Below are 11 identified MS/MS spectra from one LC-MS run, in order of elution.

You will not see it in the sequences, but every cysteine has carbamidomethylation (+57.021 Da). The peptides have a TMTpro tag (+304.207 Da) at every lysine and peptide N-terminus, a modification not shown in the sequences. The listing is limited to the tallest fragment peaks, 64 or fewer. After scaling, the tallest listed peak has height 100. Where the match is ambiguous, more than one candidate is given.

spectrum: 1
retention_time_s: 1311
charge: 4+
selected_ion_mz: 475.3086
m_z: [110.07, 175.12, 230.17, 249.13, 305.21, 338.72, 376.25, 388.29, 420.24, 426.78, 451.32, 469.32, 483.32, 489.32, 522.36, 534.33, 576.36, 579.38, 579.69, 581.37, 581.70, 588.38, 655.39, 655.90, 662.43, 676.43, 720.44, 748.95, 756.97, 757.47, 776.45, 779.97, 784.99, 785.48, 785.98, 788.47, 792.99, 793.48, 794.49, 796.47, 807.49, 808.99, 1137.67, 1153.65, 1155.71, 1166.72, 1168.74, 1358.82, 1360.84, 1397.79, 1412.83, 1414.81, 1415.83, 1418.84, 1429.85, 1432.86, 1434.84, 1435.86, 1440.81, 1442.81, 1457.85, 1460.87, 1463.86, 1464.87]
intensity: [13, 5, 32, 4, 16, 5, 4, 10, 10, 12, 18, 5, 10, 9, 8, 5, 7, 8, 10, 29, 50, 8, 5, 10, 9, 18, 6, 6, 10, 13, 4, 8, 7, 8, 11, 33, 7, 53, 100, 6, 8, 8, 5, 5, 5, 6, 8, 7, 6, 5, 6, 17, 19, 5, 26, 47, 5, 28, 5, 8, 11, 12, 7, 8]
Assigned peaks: y1 = 451.32; y2 = 522.36; y3 = 579.38; y4 = 676.43; y4++ = 338.72; b1 = 420.24; b2++ = 426.78; b3++ = 483.32; intact tag = 305.21
Matches:
1. DKITRPGAK (confidence 0.90)
Elemental formula: C66[13C]21H151N17[15N]6O22; Measured neutral mass: 1897.205 Da; Order not shown by the fragments: T4-R5

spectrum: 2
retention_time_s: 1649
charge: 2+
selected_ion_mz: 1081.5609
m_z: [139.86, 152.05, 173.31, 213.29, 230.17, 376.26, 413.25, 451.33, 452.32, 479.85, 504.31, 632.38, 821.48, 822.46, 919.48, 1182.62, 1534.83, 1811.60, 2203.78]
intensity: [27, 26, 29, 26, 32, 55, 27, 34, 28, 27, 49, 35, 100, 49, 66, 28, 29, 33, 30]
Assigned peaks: y1 = 451.33; y5 = 821.48; b1 = 376.26; b2 = 504.31; b4 = 632.38; b7 = 919.48
Matches:
1. AQGATGEVYCPSGEK (confidence 0.90)
Elemental formula: C80[13C]14H150N20[15N]4O31S; Measured neutral mass: 2161.107 Da; Order not shown by the fragments: G3-A4, T5-E7, V8-C10, P11-E14

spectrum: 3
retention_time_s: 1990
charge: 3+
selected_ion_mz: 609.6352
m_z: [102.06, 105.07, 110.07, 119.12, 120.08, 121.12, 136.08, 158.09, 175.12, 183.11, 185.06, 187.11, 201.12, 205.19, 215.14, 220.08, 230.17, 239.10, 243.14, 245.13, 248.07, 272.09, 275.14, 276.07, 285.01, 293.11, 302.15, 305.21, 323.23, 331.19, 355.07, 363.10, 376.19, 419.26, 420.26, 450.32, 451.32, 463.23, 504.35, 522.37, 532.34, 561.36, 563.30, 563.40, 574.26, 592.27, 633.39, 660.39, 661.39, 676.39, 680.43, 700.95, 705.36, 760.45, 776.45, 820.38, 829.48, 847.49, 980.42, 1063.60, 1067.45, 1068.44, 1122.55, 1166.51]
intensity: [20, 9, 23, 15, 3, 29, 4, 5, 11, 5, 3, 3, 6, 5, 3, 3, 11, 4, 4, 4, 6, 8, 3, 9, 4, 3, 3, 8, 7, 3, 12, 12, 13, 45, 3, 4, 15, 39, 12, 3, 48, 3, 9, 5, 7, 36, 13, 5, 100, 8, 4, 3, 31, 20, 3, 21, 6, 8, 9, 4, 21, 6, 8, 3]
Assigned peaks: y1 = 175.12; y4 = 376.19; y5 = 463.23; y6 = 592.27; y7 = 705.36; y8 = 820.38; y9 = 980.42; y10 = 1067.45; y11 = 1166.51; b1 = 419.26; b2 = 532.34; b3 = 661.39; b4 = 760.45; b5 = 847.49; b7 = 1122.55; y1-NH3 = 158.09; y2-NH3 = 245.13; y3-NH3 = 302.15; y6-H2O = 574.26; b5-H2O = 829.48; a2 = 504.35; a3 = 633.39; int. VS = 187.11; int. LE-CO = 215.14; int. SC-CO = 220.08; int. LE = 243.14; int. SC = 248.07; int. CD = 276.07; int. SCD = 363.10; immonium E = 102.06; intact tag = 305.21
Matches:
1. NLEVSCDLESGGSR (confidence 0.99)
Elemental formula: C67[13C]7H124N20[15N]2O29S; Measured neutral mass: 1825.884 Da; Order not shown by the fragments: G11-S13

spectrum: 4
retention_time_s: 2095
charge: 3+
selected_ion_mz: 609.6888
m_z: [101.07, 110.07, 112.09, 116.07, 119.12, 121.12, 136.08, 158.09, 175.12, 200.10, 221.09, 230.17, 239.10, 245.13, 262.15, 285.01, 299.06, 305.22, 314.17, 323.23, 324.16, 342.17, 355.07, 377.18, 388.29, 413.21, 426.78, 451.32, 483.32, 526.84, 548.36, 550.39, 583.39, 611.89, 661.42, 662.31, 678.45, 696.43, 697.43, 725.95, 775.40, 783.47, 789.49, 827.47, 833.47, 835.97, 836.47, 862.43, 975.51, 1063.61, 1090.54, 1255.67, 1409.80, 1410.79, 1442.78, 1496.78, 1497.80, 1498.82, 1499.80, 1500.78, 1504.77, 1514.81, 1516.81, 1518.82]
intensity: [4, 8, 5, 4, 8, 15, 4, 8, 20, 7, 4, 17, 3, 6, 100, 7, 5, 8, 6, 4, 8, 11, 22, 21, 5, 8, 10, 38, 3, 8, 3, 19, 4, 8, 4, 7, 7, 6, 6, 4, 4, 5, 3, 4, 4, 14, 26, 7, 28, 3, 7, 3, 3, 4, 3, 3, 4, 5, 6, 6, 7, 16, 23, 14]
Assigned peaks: y1 = 175.12; y2 = 262.15; y3 = 377.18; y6 = 662.31; y7 = 775.40; y8 = 862.43; y9 = 975.51; y10 = 1090.54; b2++ = 426.78; b3++ = 483.32; b4++ = 526.84; b6++ = 611.89; b8++ = 725.95; b9++ = 783.47; y1-NH3 = 158.09; y2-NH3 = 245.13; immonium R-NH3 = 112.09; intact tag = 305.22
Matches:
1. KDLSLGLDDSR (confidence 0.99)
Elemental formula: C66[13C]14H137N17[15N]4O26; Measured neutral mass: 1826.045 Da; Order not shown by the fragments: L7-D8

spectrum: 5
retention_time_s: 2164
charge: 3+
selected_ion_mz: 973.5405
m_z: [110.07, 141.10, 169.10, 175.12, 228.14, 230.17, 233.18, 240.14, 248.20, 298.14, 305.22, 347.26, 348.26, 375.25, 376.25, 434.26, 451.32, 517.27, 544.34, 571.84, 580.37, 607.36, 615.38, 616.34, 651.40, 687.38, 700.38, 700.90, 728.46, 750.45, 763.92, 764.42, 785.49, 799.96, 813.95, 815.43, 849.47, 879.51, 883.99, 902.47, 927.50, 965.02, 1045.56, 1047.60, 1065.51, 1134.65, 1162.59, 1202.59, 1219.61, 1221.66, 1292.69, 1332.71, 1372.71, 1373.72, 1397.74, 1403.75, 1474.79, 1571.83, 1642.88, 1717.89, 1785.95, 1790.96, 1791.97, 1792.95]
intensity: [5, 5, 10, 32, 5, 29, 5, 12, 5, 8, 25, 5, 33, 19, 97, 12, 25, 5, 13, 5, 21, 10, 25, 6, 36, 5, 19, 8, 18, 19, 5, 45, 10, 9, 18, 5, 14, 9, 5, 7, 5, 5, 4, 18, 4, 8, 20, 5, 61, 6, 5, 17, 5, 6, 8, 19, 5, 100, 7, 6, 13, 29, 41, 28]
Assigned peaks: y1 = 451.32; y2 = 580.37; y3 = 651.40; y5 = 879.51; y7 = 1047.60; y8 = 1134.65; y9 = 1221.66; y10 = 1292.69; b1 = 434.26; b4++ = 571.84; b5++ = 607.36; b7++ = 700.38; b8++ = 764.42; b9++ = 813.95; b10++ = 849.47; y11-H2O++ = 687.38; b11-H2O++ = 883.99; b12-H2O++ = 927.50; int. PAE = 298.14; intact tag = 305.22
Matches:
1. EFKEAGEQVASSPAEVAEK (confidence 0.99)
Elemental formula: C110[13C]21H211N25[15N]6O42; Measured neutral mass: 2917.600 Da; Order not shown by the fragments: F2-E4, G6-E7, P13-A14, E15-V16

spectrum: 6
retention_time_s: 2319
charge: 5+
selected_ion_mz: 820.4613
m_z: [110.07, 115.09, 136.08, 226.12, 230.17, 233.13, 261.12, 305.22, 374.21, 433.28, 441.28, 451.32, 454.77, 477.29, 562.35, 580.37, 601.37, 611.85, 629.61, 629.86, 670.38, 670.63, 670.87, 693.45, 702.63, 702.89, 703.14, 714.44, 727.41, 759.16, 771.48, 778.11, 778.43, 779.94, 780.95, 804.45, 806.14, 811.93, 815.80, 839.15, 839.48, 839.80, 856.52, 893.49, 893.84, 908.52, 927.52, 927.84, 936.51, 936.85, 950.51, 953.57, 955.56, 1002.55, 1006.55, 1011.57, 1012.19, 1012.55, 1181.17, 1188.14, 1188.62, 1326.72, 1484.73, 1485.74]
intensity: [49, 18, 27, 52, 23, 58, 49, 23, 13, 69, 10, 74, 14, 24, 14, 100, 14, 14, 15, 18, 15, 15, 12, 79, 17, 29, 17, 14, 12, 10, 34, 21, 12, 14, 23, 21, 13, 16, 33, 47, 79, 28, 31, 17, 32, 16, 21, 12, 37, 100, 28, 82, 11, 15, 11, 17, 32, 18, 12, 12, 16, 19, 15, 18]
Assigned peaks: y1 = 451.32; y2 = 580.37; y3 = 693.45; y4 = 856.52; y5 = 953.57; y5++ = 477.29; b1 = 433.28; b3 = 601.37; b4 = 714.44; b5 = 771.48; b6 = 908.52; b6++ = 454.77; b18+++ = 839.15; b19+++ = 893.49; b20+++ = 936.51; y2-H2O = 562.35; y4-NH3 = 839.48; int. PQ = 226.12; int. PY-CO = 233.13; int. PY = 261.12; int. LPY = 374.21; immonium H = 110.07; immonium Y = 136.08; intact tag = 305.22; b20+++ isotope = 936.85
Matches:
1. QPALGHPGQRPDKEPNLAYEPQLPYIEK (confidence 0.90)
Elemental formula: C168[13C]21H296N42[15N]6O52; Measured neutral mass: 4097.270 Da; Order not shown by the fragments: P2-A3, P7-A18, P21-L23

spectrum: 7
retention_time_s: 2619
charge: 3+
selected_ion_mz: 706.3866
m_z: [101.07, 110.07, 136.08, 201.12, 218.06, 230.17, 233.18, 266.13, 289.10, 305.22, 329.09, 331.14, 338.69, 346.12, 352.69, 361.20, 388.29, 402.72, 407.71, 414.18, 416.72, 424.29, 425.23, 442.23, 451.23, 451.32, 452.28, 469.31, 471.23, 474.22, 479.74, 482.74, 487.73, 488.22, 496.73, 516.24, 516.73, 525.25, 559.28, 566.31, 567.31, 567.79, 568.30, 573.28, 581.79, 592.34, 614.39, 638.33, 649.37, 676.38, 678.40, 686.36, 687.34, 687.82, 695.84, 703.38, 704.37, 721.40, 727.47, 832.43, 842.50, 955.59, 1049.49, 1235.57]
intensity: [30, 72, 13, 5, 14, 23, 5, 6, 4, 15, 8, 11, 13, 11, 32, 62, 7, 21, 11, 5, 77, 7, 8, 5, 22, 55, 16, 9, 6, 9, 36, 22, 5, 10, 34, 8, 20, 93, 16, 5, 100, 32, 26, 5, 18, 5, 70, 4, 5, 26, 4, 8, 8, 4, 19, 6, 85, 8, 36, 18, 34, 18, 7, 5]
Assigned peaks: y1 = 451.32; y2 = 614.39; y3 = 727.47; y4 = 842.50; y5 = 955.59; b1 = 452.28; b2 = 567.31; b3 = 704.37; b3++ = 352.69; b4 = 832.43; b4++ = 416.72; b5++ = 496.73; b6++ = 525.25; b7++ = 581.79; b8++ = 638.33; b9++ = 695.84; b3-H2O = 686.36; b4-H2O++ = 407.71; b5-H2O++ = 487.73; b5-NH3++ = 488.22; b6-H2O++ = 516.24; b6-NH3++ = 516.73; b7-NH3++ = 573.28; a1 = 424.29; a3 = 676.38; int. CG = 218.06; int. HQ = 266.13; int. QC = 289.10; int. CGL = 331.14; int. QCG = 346.12; immonium Q = 101.07; immonium H = 110.07; immonium Y = 136.08; intact tag = 305.22
Matches:
1. FDHQCGLLDIYK (confidence 0.99)
Elemental formula: C84[13C]14H151N19[15N]4O26S; Measured neutral mass: 2116.138 Da; Order not shown by the fragments: none

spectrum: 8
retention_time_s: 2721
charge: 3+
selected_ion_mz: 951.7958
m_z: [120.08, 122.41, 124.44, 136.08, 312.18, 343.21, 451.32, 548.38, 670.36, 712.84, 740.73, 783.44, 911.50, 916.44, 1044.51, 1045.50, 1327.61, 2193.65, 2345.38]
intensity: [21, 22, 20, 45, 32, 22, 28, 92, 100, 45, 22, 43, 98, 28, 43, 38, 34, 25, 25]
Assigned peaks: y3 = 343.21; y10 = 916.44; y12 = 1044.51; y15 = 1327.61; y16++ = 712.84; b3 = 670.36; b4 = 783.44; b5 = 911.50; immonium F = 120.08
Matches:
1. SMFLQMGTTAGPPGEAGGGAGMAEAPR (confidence 0.90)
Elemental formula: C114[13C]7H194N32[15N]2O39S3; Measured neutral mass: 2852.366 Da; Order not shown by the fragments: S1-F3, M6-G11, P13-E15, A16-G17, G18-E24, A25-R27

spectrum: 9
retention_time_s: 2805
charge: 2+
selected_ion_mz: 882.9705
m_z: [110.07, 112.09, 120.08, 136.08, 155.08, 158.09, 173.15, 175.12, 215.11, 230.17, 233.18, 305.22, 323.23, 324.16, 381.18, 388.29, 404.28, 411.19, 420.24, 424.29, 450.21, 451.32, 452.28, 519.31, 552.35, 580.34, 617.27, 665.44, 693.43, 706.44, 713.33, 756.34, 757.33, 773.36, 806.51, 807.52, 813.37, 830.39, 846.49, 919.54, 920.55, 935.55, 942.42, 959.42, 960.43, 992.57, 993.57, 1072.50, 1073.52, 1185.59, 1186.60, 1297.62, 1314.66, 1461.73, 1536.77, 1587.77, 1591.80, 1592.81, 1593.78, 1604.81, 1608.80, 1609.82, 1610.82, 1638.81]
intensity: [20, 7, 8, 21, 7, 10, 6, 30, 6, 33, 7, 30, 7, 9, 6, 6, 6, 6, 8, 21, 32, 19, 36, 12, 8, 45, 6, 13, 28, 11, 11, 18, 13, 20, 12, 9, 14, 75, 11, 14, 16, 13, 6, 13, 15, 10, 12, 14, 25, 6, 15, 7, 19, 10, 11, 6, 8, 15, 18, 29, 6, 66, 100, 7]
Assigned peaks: y1 = 175.12; y4 = 450.21; y7 = 773.36; y8 = 830.39; y9 = 959.42; y10 = 1072.50; y11 = 1185.59; b1 = 452.28; b2 = 580.34; b3 = 693.43; b4 = 806.51; b5 = 935.55; b6 = 992.57; y1-NH3 = 158.09; y2-NH3 = 215.11; y7-NH3 = 756.34; y8-NH3 = 813.37; y9-NH3 = 942.42; a1 = 424.29; a2 = 552.35; a3 = 665.44; int. PPE = 324.16; int. EGPP = 381.18; int. PPES = 411.19; immonium R-NH3 = 112.09; immonium F = 120.08; intact tag = 305.22; y9 isotope = 960.43; b6 isotope = 993.57
Matches:
1. FQILEGPPESMGR (confidence 0.99)
Elemental formula: C72[13C]7H126N18[15N]2O23S; Measured neutral mass: 1763.926 Da; Order not shown by the fragments: P7-E9, S10-G12

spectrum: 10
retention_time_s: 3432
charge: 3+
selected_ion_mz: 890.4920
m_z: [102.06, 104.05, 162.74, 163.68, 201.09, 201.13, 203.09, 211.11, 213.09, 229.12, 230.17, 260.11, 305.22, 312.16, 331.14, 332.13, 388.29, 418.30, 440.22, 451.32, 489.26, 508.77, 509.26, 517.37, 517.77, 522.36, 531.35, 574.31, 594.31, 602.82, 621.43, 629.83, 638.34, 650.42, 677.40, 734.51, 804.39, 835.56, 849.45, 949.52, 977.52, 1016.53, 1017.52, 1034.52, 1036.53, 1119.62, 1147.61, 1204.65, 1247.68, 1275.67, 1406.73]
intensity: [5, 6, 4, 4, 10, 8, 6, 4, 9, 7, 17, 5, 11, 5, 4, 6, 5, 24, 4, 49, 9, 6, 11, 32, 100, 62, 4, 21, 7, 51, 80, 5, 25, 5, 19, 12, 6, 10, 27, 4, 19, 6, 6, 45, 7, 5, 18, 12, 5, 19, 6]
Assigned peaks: y1 = 451.32; y2 = 522.36; y3 = 621.43; y4 = 734.51; y5 = 835.56; b1 = 418.30; b2 = 517.37; b3 = 677.40; b5 = 849.45; b6 = 977.52; b7 = 1034.52; b8 = 1147.61; b9 = 1204.65; b10 = 1275.67; b11 = 1406.73; b7-H2O = 1016.53; b7-NH3 = 1017.52; a6 = 949.52; a8 = 1119.62; a10 = 1247.68; int. AE = 201.09; int. EV-CO = 201.13; int. AM = 203.09; int. EV-H2O = 211.11; int. EV = 229.12; int. VC = 260.11; int. MAE = 332.13; immonium E = 102.06; immonium M = 104.05; intact tag = 305.22
Matches:
1. LVCGDQGLGAMAEVETIVAK (confidence 0.99)
Elemental formula: C103[13C]14H199N25[15N]4O36S2; Measured neutral mass: 2668.454 Da; Order not shown by the fragments: G4-D5, A12-E15

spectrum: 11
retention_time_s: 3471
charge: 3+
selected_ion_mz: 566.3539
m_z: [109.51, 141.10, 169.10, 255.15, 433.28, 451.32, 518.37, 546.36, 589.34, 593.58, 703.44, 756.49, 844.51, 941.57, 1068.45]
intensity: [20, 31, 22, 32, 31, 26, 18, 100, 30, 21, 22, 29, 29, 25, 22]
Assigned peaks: y5 = 589.34; y8 = 844.51; y9 = 941.57; b2 = 433.28; b3 = 546.36; b5 = 756.49; y2-NH3 = 255.15; a3 = 518.37; int. PA-CO = 141.10; int. PA = 169.10
Matches:
1. AGLPLPAALAFVPR (confidence 0.90)
Elemental formula: C75[13C]7H134N18[15N]2O18; Measured neutral mass: 1696.040 Da; Order not shown by the fragments: A1-G2, P4-L5, A7-L9, A10-R14

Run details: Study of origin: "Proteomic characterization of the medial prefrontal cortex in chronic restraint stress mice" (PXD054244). Organism of origin: Mus musculus. Medial prefrontal cortex lysed in SDS buffer with protease inhibitors, reduced with DTT, alkylated with iodoacetamide, acetone precipitated, digested, TMT labelled; LC-MS/MS on Orbitrap Fusion Lumos. Recorded for this sample: material: medial prefrontal cortex. The peptides result from digestion with trypsin. Note that the instrument was Orbitrap Fusion Lumos.